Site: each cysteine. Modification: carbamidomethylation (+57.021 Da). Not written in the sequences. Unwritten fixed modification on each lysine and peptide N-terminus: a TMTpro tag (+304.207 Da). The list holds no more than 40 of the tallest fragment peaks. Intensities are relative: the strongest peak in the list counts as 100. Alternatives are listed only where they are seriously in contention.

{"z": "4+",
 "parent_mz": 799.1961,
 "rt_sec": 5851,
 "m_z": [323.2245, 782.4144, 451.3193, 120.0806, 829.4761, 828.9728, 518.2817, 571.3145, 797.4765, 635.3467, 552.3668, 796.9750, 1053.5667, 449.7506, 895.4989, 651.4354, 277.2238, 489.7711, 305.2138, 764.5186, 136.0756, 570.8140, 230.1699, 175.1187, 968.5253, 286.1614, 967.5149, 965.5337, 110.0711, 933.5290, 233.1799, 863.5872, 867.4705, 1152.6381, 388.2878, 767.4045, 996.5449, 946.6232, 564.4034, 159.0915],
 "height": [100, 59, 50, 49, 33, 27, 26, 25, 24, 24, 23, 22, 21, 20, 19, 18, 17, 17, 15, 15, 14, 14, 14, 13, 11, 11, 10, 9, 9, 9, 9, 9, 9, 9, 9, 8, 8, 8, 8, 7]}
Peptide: GSWFLTGVLGSQPVGGQAHM[+15.9949]VLVTK
Confidence: confident, 99%
Alternatives: none found
Formula: C133[13C]14H235N33[15N]4O39S
Calculated mass: 3192.7615 Da
Mass error: -1.9 ppm
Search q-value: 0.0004
Protein's organism: Homo sapiens
Neutral mass: 3192.755 Da
Ion assignments:
ion	m/z
y1 +K	451.3193
y2 +T	552.3668
y3 +V	651.4354
y4 +L	764.5186
y5 +V	863.5872
y13^2	828.9728
b3 +GSW	635.3467
b4 +F	782.4144
b5 +L	895.4989
b6 +T	996.5449
b7 +G	1053.5667
b8 +V	1152.6381
y6-CH4SO	946.6232
y13-CH4SO^2	796.9750
imm(H)	110.0711
imm(F)	120.0806
imm(W)	159.0915
whole tag	305.2138
y13-CH4SO^2 isotope	797.4765
y13^2 isotope	829.4761

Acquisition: This one is from Homo sapiens. enzyme=trypsin. Fragmentation: HCD; instrument: Orbitrap Exploris 480.